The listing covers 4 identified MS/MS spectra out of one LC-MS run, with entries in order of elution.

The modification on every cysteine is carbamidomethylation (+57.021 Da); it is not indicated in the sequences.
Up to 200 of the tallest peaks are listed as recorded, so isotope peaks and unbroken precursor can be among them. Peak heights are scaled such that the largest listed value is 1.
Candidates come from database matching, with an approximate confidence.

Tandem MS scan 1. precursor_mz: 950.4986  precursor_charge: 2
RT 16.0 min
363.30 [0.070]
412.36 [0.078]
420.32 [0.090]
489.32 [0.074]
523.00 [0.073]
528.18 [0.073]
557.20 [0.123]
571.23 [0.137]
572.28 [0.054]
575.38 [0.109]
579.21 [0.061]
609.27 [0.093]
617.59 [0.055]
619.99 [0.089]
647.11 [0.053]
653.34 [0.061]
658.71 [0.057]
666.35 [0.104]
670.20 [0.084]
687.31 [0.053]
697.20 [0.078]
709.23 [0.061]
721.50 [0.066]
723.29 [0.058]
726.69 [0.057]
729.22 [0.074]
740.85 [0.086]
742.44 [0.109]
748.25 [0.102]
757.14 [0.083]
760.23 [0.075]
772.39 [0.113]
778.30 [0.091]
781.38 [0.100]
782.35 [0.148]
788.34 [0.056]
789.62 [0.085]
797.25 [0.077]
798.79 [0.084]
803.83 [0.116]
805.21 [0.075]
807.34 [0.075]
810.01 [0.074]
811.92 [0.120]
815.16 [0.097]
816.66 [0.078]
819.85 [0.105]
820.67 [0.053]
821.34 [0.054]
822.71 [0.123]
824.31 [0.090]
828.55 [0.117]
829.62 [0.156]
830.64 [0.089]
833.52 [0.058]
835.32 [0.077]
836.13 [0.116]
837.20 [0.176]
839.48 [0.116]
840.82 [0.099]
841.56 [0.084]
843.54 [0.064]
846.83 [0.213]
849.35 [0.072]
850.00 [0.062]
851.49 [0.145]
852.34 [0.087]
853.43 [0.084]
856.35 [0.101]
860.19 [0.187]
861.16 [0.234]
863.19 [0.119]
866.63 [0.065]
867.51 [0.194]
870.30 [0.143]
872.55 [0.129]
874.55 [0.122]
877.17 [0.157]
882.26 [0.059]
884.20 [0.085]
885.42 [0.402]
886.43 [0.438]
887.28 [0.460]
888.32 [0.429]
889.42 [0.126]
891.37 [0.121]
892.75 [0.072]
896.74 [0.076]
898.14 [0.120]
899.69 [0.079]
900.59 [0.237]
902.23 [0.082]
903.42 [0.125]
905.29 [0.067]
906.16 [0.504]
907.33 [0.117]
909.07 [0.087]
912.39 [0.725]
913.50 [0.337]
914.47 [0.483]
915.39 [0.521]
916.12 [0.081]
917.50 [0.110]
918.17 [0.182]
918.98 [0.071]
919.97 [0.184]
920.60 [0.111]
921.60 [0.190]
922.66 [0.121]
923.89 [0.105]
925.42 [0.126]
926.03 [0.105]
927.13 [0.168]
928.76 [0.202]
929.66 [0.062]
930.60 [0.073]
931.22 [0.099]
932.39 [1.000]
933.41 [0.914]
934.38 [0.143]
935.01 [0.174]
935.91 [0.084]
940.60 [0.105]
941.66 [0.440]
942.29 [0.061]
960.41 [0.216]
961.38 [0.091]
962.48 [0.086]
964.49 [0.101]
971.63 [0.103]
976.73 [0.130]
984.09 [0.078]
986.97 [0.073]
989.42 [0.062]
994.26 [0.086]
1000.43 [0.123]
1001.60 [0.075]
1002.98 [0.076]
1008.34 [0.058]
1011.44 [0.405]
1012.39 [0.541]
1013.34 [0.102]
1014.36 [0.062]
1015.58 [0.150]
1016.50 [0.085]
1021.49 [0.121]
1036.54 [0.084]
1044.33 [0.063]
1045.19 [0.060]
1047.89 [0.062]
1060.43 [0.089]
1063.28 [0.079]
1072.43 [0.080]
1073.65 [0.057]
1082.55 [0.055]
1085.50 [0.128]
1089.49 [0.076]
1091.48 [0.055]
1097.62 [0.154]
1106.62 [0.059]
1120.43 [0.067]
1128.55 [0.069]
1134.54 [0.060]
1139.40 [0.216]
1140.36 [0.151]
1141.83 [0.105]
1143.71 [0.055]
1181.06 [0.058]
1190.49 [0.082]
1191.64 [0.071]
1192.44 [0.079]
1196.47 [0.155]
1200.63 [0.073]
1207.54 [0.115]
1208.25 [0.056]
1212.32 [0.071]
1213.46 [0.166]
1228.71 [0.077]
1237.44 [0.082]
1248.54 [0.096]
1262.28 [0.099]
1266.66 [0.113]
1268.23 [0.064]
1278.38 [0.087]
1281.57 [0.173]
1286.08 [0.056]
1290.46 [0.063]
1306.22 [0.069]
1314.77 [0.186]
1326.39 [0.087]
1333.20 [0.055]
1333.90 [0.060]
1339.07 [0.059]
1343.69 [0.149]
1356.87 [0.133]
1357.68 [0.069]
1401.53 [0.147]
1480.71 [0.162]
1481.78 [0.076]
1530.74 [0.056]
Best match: KLQESTQTVQSLHGSTR
Posterior probability: 0.90
Labelled peaks: 363.30 -> y_3 | 420.32 -> y_4 | 557.20 -> y_5 | 653.34 -> y_6-NH3 | 670.20 -> y_6 or b_6-NH3 | 687.31 -> b_6 | 885.42 -> y_8 | 886.43 -> y_16++ | 941.66 -> p-H2O++ | 1015.58 -> b_9 | 1016.50 -> b_9 isotope | 1085.50 -> y_10 | 1143.71 -> b_10 | 1213.46 -> y_11 or b_11-NH3 | 1314.77 -> y_12 | 1343.69 -> b_12 | 1401.53 -> y_13 | 1480.71 -> b_13 | 1481.78 -> b_13 isotope | 1530.74 -> y_14

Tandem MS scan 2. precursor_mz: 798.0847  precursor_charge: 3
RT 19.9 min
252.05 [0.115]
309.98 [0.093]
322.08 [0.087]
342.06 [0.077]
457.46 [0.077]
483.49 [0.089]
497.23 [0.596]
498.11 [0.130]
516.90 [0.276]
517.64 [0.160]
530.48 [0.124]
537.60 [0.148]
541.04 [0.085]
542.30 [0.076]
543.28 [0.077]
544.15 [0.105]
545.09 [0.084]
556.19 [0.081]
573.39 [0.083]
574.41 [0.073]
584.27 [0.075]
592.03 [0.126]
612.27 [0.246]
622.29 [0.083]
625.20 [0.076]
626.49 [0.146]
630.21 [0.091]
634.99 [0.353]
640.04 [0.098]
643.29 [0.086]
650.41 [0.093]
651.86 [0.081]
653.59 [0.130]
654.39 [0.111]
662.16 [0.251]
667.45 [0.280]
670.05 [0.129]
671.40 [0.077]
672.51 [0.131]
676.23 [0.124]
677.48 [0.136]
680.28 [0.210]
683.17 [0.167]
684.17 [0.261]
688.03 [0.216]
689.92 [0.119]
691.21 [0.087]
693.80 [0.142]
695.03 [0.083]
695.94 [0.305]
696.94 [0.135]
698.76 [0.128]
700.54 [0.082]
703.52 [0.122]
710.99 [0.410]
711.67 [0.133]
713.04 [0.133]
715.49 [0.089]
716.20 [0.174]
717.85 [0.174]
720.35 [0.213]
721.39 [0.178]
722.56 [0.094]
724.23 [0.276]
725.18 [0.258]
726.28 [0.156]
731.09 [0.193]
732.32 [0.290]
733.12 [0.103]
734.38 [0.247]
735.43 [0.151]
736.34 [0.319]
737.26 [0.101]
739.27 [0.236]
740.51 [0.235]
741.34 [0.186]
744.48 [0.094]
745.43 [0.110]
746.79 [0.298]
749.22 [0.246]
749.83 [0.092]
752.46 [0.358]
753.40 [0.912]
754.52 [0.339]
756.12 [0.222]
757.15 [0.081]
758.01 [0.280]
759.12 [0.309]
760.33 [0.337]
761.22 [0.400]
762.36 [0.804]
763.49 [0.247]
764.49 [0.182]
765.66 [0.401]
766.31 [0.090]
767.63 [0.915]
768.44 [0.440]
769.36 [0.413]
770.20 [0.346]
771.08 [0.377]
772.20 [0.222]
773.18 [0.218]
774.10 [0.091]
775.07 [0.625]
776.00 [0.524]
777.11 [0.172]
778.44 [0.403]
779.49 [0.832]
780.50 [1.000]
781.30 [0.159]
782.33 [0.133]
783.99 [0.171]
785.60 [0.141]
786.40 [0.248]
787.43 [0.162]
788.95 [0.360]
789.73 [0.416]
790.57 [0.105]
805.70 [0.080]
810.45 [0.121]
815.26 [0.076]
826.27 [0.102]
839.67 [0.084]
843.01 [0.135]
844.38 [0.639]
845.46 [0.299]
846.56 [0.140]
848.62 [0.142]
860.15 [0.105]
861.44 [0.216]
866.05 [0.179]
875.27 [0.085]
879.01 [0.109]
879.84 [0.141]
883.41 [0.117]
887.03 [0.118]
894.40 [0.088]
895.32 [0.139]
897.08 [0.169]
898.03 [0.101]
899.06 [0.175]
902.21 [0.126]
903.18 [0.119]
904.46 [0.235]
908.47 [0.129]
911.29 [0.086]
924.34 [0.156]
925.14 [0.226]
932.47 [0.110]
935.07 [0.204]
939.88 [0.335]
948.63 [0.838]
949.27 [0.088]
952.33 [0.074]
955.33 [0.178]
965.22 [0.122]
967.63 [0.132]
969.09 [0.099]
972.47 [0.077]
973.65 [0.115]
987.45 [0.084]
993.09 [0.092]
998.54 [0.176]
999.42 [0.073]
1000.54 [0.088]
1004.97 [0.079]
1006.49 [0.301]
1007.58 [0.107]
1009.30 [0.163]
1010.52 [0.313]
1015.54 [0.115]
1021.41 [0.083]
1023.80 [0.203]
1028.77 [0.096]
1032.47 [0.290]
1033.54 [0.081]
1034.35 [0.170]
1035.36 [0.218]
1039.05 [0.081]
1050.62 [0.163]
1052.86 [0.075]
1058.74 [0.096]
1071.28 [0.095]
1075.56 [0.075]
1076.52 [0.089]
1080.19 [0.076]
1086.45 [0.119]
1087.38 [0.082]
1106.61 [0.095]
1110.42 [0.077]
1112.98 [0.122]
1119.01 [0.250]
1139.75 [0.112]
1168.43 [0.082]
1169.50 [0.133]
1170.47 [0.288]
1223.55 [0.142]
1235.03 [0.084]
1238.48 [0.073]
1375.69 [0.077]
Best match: RPAGSVQNPVYHNQPLHPAPGR
Posterior probability: 0.90
Labelled peaks: 497.23 -> y_5 | 498.11 -> y_5 isotope | 671.40 -> y_18+++ | 710.99 -> b_13++ | 775.07 -> b_14++ | 810.45 -> b_8 | 844.38 -> y_8 | 845.46 -> y_8 isotope | 948.63 -> b_17++ | 972.47 -> y_9 | 1006.49 -> b_10 or y_18++ | 1086.45 -> y_10 | 1087.38 -> y_10 isotope | 1169.50 -> b_11 | 1223.55 -> y_11

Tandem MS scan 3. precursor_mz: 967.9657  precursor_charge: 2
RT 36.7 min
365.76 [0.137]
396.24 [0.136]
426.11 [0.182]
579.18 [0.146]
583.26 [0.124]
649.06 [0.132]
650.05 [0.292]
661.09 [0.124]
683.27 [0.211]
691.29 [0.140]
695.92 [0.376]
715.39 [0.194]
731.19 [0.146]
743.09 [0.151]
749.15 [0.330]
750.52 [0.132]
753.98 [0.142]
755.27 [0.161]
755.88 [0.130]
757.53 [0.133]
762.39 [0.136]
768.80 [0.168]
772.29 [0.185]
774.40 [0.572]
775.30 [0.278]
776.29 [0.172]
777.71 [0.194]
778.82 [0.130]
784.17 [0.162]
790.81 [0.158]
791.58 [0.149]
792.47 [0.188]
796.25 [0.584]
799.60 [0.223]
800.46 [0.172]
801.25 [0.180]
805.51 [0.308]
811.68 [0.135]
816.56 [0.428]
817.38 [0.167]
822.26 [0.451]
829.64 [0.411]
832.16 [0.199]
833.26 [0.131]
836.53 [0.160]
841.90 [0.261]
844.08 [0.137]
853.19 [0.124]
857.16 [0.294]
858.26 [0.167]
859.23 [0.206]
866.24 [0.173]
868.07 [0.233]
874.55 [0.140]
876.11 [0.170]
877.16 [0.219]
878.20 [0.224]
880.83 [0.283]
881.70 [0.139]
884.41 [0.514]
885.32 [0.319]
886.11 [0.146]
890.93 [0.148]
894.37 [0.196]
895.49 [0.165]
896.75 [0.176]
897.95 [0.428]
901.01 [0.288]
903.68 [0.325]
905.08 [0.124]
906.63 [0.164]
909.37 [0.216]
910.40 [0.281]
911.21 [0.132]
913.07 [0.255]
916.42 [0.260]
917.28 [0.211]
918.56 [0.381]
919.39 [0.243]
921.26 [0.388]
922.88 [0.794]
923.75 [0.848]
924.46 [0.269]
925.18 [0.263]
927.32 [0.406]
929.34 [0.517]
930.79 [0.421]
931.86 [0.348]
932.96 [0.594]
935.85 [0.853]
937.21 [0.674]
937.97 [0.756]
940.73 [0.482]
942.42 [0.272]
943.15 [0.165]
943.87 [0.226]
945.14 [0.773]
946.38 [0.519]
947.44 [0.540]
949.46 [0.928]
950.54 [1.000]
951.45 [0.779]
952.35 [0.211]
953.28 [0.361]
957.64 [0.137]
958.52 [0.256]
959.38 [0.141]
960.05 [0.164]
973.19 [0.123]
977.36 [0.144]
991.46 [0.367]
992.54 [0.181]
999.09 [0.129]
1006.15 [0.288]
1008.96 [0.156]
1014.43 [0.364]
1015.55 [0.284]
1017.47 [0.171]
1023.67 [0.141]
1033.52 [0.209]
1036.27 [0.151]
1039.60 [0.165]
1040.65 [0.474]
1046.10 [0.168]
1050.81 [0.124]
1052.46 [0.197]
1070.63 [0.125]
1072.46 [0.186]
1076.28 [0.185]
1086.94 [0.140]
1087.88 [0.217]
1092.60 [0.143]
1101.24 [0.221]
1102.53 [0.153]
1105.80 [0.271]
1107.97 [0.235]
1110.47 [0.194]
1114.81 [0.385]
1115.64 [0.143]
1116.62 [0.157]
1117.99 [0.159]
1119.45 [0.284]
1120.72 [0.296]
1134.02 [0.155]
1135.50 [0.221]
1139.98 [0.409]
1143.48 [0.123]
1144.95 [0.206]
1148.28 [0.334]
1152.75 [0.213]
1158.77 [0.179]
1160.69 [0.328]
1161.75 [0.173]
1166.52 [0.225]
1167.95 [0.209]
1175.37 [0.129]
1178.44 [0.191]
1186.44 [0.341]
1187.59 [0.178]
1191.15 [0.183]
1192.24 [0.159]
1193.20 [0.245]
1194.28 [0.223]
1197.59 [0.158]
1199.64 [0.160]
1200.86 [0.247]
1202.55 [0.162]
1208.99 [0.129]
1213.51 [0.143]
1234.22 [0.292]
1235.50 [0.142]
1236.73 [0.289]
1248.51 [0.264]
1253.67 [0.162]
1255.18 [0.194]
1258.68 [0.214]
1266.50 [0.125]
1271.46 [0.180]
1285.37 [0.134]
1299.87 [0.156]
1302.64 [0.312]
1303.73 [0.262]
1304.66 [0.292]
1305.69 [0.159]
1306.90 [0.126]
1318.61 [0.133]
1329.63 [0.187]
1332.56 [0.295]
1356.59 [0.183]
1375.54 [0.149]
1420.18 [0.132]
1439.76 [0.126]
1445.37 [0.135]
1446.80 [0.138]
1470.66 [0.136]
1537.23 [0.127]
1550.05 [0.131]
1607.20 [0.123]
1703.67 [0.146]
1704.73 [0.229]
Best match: GTADVTRDLQEMKEEGR
Posterior probability: 0.90
Labelled peaks: 426.11 -> b_5-H2O | 683.27 -> b_7-H2O | 695.92 -> y_11++ | 749.15 -> y_6 | 796.25 -> y_13++ | 816.56 -> b_8 | 817.38 -> b_8 isotope | 929.34 -> b_9 | 1119.45 -> y_9 | 1186.44 -> b_11 | 1187.59 -> b_11 isotope | 1703.67 -> b_15

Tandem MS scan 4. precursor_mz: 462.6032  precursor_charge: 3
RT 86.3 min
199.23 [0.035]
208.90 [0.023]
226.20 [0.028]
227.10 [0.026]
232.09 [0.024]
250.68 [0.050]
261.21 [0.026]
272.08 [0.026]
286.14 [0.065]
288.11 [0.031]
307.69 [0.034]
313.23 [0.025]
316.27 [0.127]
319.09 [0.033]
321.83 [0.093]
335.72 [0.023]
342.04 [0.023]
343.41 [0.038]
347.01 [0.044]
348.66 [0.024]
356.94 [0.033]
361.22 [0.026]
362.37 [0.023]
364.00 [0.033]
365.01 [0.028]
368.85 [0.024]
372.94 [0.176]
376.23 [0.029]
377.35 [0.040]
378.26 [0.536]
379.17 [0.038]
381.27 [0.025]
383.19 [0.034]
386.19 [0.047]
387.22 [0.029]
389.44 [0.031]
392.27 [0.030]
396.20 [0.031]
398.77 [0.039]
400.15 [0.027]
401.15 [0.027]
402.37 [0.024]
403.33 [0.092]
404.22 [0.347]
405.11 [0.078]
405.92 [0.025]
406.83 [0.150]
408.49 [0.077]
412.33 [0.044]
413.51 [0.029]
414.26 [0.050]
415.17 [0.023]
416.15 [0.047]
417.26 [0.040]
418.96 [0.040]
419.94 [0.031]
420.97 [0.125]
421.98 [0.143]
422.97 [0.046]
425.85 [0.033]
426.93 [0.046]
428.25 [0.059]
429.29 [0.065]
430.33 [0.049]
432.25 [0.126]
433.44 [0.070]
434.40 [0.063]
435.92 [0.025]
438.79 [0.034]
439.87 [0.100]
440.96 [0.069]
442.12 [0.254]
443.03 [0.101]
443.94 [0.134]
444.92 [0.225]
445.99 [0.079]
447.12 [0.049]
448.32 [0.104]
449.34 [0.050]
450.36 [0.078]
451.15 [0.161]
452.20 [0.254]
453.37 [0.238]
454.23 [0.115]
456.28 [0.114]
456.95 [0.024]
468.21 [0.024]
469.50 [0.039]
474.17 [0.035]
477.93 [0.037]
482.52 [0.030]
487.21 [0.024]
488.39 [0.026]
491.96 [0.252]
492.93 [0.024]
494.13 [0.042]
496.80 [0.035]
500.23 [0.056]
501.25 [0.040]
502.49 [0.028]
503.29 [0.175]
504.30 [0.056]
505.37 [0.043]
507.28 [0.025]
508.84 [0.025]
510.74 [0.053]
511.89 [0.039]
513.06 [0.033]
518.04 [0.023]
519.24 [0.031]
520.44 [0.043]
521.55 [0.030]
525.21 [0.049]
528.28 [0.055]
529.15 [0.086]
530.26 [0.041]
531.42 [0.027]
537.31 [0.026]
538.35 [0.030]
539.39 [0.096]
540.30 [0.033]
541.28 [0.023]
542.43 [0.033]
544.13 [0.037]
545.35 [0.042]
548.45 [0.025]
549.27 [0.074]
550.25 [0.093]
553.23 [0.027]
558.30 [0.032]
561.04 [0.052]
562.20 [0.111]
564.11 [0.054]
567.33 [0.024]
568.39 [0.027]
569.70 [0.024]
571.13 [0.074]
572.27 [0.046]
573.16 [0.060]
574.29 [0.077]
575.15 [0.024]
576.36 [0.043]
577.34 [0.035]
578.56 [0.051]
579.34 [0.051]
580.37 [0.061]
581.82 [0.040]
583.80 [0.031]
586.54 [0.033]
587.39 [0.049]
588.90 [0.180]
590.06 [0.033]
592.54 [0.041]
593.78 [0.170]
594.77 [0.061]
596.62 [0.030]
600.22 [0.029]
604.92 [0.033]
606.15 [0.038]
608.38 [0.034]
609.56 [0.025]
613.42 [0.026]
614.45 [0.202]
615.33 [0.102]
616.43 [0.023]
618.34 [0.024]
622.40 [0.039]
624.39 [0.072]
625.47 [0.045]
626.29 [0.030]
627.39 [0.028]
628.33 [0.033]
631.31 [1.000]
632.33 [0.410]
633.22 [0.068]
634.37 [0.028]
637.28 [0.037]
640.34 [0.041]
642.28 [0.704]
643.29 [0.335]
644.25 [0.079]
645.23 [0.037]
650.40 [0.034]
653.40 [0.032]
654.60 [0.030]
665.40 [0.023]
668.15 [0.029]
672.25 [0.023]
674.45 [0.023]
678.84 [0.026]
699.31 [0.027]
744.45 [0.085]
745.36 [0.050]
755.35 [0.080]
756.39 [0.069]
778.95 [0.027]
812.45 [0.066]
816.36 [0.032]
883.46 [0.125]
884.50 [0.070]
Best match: SALEQLLGAVGSLK
Posterior probability: 0.99
Labelled peaks: 316.27 -> y_7++ | 372.94 -> y_8++ | 378.26 -> b_7++ | 401.15 -> b_4 | 404.22 -> y_4 | 405.11 -> y_4 isotope | 406.83 -> b_8++ | 442.12 -> b_9++ | 491.96 -> b_10++ | 503.29 -> y_5 | 504.30 -> y_5 isotope | 529.15 -> b_5 | 530.26 -> b_5 isotope | 574.29 -> y_6 | 575.15 -> y_6 isotope | 614.45 -> y_12++ | 631.31 -> y_7 | 632.33 -> y_7 isotope | 642.28 -> b_6 | 643.29 -> b_6 isotope | 744.45 -> y_8 | 745.36 -> y_8 isotope | 812.45 -> b_8 | 883.46 -> b_9 | 884.50 -> b_9 isotope

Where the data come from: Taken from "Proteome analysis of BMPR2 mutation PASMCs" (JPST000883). Sample: Mus musculus. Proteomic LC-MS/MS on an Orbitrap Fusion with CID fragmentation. Recorded for this sample: material: pulmonary artery smooth muscle cells; genotype: BMPR2 mutant, PERK conditional knockout; treatment: hypoxia. The peptides result from digestion with trypsin. The mass spectrometer was Orbitrap Fusion ETD. Fragment m/z values are accurate only to about 0.5.